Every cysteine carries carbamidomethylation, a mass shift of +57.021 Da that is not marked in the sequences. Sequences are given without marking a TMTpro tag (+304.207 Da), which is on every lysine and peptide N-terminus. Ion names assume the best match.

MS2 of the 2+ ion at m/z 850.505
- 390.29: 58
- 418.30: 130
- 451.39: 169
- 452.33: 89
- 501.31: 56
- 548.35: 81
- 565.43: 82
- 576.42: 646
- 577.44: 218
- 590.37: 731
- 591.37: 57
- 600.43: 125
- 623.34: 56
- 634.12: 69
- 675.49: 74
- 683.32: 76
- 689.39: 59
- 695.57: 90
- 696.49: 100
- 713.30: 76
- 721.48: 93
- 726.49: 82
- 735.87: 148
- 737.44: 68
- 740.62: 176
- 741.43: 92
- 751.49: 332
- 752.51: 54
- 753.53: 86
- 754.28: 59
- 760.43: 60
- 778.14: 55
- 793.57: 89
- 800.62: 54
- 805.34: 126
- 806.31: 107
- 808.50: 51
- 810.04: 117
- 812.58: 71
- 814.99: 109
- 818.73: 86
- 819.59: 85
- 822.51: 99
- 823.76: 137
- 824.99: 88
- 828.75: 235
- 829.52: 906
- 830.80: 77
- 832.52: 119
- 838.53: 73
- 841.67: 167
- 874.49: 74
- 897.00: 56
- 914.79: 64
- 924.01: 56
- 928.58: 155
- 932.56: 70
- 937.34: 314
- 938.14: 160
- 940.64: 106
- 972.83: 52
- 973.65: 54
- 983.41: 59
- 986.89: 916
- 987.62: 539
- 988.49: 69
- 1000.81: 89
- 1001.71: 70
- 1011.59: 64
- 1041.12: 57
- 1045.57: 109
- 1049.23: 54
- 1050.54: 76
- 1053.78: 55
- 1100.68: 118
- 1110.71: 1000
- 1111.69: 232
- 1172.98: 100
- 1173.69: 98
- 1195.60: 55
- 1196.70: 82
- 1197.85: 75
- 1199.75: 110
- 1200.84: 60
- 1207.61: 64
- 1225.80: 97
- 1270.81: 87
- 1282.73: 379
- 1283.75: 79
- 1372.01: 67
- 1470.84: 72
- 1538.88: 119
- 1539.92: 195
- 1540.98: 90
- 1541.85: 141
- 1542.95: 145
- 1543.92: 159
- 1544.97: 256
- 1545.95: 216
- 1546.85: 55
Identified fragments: y5 at 501.31, y6 +V at 600.43, y9 +NII at 940.64, y10 +I at 1053.78, y11 +G at 1110.71, y12 +N(deam) at 1225.80, y13 +G at 1282.73, b1 +L at 418.30, b3 +GN(deam) at 590.37, b5 +GI at 760.43, b6 +N at 874.49, b7 +I at 987.62, b8 +I at 1100.68, b9 +V at 1199.75, b10 +A at 1270.81, b11 +T at 1372.01, y7-NH3 at 696.49, y8-H2O at 808.50, y12-H2O at 1207.61, a1 at 390.29, prec-H2O²⁺ at 841.67, b3 isotope at 591.37, b7 isotope at 988.49, y11 isotope at 1111.69, b9 isotope at 1200.84, y13 isotope at 1283.75
Best match: LGN(deam)GINIIVATPGR, probability 0.99
Modified residues: deamidation on N3
Chemical formula: C69[13C]7H131N19[15N]2O22
Calculated mass: 1698.9953 Da
Explained intensity: 32%
Bond coverage: 11 of 13
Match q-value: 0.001
From protein: ATP-dependent RNA helicase DDX18 (DDX18, Q9NVP1)
Position in protein: 298-311

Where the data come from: The origin of the sample is Homo sapiens. Experimental condition: material: retina (macular punch inferior to fovea); mixed in multiplex: post-mortem interval 12 h and 18 h, 7 donors; fraction: high pH fraction 29% acetonitrile. Digestion was done with trypsin. Setup: Orbitrap Eclipse, CID. Expect fragment mass errors of up to 0.5 m/z.